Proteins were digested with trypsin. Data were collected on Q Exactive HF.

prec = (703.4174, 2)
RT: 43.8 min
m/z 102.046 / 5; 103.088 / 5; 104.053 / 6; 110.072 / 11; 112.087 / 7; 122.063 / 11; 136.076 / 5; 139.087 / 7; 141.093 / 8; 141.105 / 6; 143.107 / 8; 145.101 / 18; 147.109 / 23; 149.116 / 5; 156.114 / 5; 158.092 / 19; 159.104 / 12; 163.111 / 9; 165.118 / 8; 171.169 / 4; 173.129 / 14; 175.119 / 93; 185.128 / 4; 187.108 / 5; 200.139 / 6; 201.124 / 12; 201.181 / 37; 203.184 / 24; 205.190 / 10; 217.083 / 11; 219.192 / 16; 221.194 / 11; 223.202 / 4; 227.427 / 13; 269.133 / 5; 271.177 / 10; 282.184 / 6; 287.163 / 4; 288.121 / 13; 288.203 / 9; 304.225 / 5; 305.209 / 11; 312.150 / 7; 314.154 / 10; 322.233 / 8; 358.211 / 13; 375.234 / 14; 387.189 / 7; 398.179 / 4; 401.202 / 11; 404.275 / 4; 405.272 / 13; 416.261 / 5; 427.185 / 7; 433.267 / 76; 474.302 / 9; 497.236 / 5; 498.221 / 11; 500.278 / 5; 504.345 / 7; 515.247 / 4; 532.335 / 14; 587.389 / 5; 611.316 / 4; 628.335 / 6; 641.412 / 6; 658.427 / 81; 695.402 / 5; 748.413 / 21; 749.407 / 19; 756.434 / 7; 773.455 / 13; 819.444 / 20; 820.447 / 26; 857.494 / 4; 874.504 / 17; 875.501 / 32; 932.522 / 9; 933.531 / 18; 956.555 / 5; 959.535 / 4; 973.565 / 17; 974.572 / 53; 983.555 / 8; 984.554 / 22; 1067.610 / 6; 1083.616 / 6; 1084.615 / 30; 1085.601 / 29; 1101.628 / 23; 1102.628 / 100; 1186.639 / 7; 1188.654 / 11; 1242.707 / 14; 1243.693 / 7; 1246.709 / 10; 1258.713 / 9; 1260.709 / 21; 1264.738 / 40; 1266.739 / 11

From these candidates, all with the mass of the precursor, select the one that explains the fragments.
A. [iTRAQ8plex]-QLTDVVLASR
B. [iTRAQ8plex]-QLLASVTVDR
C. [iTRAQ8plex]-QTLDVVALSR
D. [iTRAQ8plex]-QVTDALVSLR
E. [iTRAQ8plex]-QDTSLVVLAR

Choice D ([iTRAQ8plex]-QVTDALVSLR).

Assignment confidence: almost certain
Annotation: y(1) (175.119), y(6) (658.427), b(1) (433.267), b(8)-NH3 (1101.628), b(4) (748.413), b(5) (819.444), y(1)-NH3 (158.092), y(8) (874.504), y(9) (973.565), b(2) (532.335), y(3) (375.234), int. TDA (288.121), y(3)-NH3 (358.211), y(7) (773.455), a(1) (405.272), int. TDAL (401.202), y(2)-NH3 (271.177), y(4) (474.302), b(6) (932.522), y(2) (288.203), int. VTDA (387.189), R-NH3 immonium (112.087), a(2) (504.345), y(7)-NH3 (756.434), y(5) (587.389), y(9)-NH3 (956.555)